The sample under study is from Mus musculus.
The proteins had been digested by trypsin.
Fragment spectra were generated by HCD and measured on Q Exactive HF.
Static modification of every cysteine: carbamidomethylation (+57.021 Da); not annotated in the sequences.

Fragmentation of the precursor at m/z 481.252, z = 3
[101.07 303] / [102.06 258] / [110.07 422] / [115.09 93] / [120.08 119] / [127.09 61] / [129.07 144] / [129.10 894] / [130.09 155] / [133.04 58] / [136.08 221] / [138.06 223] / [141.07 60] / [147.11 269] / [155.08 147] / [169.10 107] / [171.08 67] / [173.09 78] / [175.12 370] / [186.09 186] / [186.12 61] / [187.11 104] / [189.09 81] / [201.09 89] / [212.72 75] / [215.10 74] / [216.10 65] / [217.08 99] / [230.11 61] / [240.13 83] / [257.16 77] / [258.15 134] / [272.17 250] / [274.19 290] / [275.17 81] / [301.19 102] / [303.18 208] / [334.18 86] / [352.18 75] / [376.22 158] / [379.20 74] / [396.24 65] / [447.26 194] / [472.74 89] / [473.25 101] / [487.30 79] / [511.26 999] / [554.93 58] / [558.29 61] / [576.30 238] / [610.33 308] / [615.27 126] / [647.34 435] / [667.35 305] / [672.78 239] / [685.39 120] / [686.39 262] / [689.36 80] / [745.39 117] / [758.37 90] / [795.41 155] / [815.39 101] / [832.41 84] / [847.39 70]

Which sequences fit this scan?
RPAADVGQAEATQK
Match confidence: 99%
Alternative assignments: none close

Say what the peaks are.
101.07 imm Q, 102.06 imm E, 129.10 y1-H2O, 130.09 y1-NH3, 147.11 y1, 240.13 internal-PAA, 257.16 y2-H2O, 258.15 y2-NH3, 275.17 y2, 334.18 b7^2, 376.22 y3, 379.20 y7-H2O^2, 396.24 b4, 447.26 y4, 511.26 b5, 558.29 y5-H2O, 576.30 y5, 610.33 b6, 647.34 y6, 667.35 b7, 758.37 y7-NH3, 795.41 b8, 815.39 y8-NH3, 832.41 y8

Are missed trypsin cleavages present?
None were missed.

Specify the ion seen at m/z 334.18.
The signal at m/z 334.18 corresponds to b7^2, namely the first 7 residues (RPAADVG), charge 2+.

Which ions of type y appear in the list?
y1, y2, y3, y4, y5, y6 and y8.

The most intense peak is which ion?
At m/z 511.26 the ion is b5, which denotes the first 5 residues (RPAAD), charge 1+.